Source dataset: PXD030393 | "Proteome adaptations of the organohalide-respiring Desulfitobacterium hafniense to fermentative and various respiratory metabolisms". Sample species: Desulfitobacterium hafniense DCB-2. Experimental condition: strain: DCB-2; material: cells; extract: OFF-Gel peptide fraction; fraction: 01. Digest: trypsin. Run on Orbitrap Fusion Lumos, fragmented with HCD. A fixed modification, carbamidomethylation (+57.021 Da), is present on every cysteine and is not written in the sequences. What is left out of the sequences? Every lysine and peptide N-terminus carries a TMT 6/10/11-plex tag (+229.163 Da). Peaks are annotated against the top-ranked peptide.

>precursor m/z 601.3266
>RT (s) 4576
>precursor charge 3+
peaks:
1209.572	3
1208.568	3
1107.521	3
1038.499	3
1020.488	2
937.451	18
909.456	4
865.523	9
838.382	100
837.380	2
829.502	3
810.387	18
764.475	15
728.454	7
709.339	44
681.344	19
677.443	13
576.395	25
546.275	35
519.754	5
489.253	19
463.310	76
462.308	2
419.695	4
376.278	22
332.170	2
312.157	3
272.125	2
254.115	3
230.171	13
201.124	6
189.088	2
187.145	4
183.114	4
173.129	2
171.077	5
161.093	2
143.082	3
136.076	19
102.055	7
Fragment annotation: 376.278 y1+, 463.310 y2+, 576.395 y3+, 677.443 y4+, 764.475 y5+, 865.523 y6+, 489.253 b3+, 546.275 b4+, 709.339 b5+, 838.382 b6+, 937.451 b7+, 1038.499 b8+, 1020.488 b8-H2O+, 1107.521 b9-H2O+, 1208.568 b10-H2O+, 681.344 a5+, 810.387 a6+, 909.456 a7+, 161.093 int TS-CO, 171.077 int TS-H2O, 173.129 int VT-CO, 183.114 int VT-H2O, 189.088 int TS, 201.124 int VT, 102.055 imm E, 136.076 imm Y, 230.171 tag ion, 1209.572 b10-H2O+ isotope
Proposed sequence: GSDGYEVTSTLSK [very high]
Elemental formula: C72[13C]8H130N16[15N]2O28; Monoisotopic mass: 1800.9511 Da; Precursor error: +3.8 ppm; Explained intensity: 93%; Bond coverage: 10 of 12; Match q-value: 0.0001; Species: Desulfitobacterium hafniense; Observed mass: 1800.958 Da